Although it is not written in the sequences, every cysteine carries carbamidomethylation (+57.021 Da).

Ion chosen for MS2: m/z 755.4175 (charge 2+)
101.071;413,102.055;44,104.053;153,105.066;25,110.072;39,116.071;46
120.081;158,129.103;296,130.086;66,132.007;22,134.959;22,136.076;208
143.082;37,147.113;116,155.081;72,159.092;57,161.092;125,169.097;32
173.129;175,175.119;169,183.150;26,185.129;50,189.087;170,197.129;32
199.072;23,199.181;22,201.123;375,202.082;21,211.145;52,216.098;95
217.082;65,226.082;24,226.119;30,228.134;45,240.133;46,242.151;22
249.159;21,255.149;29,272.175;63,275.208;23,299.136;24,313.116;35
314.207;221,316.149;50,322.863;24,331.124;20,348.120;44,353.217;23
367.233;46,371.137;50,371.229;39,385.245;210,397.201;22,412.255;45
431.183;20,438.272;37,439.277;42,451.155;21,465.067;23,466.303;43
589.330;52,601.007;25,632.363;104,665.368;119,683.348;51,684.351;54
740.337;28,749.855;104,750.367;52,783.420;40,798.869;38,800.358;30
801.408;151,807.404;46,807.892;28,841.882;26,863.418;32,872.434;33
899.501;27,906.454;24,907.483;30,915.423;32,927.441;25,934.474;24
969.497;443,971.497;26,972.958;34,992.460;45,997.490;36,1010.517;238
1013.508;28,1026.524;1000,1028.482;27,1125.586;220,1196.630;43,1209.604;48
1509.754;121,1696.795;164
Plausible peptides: {"TVLAVGPAPDSLVDR": "99%"}
Chemical formula: C66H112N18O22; Source protein: peptidyl-tRNA hydrolase (Tb07.10C21.510, Q582G7); Protein positions: 184-198; Taxon: Trypanosoma brucei
Identified fragments: 173.129 a2, 175.119 y1, 201.123 b2, 226.119 int(GPA), 228.134 int(AVG), 314.207 b3, 316.149 int(DSL), 367.233 b4-H2O, 385.245 b4, 466.303 b5-H2O, 589.330 y5, 801.408 y7, 872.434 y8, 969.497 y9, 1026.524 y10, 1125.586 y11, 1196.630 y12

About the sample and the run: Organism(s): Trypanosoma brucei. Sample conditions: material: cells; time: bloodstream form. Proteolysis: trypsin. Mass spectrometer used: Q Exactive. These are deconvoluted peaks, so an ion of higher charge, the precursor included, can appear at its 1+ m/z.